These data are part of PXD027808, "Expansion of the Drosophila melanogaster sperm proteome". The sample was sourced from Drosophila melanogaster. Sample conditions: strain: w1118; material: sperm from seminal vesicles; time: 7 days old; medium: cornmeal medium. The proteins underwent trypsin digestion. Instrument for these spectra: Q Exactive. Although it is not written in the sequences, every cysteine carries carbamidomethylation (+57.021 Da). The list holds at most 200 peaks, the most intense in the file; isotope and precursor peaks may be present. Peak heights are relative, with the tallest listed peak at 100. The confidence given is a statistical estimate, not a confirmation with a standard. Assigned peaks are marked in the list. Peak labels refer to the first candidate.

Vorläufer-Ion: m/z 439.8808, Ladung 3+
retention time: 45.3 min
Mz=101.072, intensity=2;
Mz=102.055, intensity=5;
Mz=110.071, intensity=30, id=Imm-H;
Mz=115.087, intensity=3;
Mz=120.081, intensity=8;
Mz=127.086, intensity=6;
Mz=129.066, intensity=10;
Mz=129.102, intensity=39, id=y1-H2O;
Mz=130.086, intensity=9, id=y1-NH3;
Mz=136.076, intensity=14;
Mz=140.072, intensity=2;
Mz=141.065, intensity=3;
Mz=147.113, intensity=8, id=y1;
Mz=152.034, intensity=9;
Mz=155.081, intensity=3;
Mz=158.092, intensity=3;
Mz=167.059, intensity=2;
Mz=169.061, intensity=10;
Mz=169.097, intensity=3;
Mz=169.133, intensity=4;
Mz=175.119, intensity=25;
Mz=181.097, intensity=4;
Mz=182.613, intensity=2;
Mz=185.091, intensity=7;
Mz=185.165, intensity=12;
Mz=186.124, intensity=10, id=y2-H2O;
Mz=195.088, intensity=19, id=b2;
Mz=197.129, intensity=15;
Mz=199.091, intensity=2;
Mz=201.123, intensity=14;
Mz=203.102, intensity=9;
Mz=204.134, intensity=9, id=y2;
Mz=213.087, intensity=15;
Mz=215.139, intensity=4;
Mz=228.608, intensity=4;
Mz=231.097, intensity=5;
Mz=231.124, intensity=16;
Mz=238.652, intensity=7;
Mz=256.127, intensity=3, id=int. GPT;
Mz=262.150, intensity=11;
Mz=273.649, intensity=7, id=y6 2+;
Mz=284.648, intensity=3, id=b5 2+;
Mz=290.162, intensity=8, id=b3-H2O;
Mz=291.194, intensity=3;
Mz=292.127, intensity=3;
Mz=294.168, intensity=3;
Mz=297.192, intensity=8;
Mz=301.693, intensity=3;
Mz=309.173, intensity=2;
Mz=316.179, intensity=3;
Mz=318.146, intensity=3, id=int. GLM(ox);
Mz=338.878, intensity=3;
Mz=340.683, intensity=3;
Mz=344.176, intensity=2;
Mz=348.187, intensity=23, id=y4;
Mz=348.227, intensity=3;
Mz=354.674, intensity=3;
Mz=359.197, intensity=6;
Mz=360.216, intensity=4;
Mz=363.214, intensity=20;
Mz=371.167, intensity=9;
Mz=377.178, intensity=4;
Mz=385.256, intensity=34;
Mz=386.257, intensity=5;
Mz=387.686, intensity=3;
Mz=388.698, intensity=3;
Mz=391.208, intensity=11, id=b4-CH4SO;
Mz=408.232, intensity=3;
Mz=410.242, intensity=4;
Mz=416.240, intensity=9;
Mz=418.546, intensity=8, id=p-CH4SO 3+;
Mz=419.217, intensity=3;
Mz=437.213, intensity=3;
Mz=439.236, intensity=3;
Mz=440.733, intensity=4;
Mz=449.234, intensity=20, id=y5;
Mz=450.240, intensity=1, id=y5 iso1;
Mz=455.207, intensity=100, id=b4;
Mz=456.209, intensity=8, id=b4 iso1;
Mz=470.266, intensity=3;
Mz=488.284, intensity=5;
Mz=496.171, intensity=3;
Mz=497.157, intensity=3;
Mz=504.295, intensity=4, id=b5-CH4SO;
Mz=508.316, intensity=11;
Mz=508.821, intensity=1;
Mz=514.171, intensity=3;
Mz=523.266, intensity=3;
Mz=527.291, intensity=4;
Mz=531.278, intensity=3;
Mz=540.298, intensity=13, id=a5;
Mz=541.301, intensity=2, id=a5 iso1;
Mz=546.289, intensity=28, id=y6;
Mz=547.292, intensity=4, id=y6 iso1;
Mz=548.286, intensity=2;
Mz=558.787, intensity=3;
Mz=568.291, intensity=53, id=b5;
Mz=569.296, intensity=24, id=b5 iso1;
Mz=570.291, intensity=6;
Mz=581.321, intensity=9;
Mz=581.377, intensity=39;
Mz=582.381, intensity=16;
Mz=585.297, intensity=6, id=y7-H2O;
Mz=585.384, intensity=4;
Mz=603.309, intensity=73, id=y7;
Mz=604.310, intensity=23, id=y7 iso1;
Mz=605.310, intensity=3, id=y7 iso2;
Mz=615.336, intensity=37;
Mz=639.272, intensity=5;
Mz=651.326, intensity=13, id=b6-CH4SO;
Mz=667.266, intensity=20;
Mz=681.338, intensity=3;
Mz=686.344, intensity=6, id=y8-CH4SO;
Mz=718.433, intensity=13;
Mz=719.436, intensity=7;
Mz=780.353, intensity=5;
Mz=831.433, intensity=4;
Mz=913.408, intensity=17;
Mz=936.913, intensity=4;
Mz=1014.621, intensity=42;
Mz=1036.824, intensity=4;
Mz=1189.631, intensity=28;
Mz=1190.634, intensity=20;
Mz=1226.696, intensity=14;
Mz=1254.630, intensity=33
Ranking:
* HGLM(ox)LM(ox)GPTGSGK | 0.99
Modified residues: oxidation on M4 and oxidation on M6 | Formula: C54H92N16O18S2 | Precursor error: -0.9 ppm | Bonds covered: 9 of 12 | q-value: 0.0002 | Organism: Drosophila melanogaster | Observed mass: 1316.621 Da | Residues whose order the peaks leave open: H1-G2, L3-M4, G10-S11